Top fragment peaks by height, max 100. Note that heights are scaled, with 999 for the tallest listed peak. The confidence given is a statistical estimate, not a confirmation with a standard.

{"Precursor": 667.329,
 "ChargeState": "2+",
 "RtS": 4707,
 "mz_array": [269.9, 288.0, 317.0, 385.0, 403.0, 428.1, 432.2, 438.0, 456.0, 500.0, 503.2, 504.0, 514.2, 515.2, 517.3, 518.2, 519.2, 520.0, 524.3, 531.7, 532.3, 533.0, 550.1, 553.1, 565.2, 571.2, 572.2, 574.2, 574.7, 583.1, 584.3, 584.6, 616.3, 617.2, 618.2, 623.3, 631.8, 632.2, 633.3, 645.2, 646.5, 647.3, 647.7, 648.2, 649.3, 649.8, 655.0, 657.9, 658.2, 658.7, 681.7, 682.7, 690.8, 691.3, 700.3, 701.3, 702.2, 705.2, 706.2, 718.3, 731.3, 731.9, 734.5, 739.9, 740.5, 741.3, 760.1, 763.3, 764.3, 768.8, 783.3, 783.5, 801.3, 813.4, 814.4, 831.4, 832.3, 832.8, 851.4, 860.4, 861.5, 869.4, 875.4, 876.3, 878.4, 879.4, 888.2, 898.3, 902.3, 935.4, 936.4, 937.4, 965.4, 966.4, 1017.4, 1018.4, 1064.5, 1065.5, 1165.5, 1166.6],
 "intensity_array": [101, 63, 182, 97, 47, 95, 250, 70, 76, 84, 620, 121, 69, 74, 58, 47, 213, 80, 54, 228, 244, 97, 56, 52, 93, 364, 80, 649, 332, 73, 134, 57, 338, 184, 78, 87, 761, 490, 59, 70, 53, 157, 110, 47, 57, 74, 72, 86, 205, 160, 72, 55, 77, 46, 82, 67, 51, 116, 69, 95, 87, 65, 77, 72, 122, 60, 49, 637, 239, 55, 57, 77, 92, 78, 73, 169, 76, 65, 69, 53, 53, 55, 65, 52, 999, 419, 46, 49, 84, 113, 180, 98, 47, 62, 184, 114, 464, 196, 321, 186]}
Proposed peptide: APTWDFIADAAR (high, 99%)
Modified residues: none
Molecular formula: C61H88N16O18
Monoisotopic mass: 1332.6463 Da
Cleavages seen: 9 of 11
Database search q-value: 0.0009
Observed mass: 1332.643 Da
Peaks accounted for:
317.0	y3
428.1	a4
432.2	y4
503.2	y5
504.0	y5 13C
553.1	b5-H2O
571.2	b5
572.2	b5 13C
616.3	y6
631.8	y11²⁺
658.2	p-H2O²⁺
700.3	b6-H2O
718.3	b6
763.3	y7
764.3	y7 13C
813.4	b7-H2O
831.4	b7
832.3	b7 13C
860.4	y8-H2O
878.4	y8
879.4	y8 13C
902.3	b8
1017.4	b9
1018.4	b9 13C
1064.5	y9
1065.5	y9 13C
1165.5	y10
1166.6	y10 13C

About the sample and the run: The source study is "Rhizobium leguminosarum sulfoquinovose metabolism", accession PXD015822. The biological source of the sample is Rhizobium cf. leguminosarum. enzyme=trypsin. Acquisition: CID on LTQ Orbitrap Elite. The fragment scans are low resolution (about ±0.5 m/z).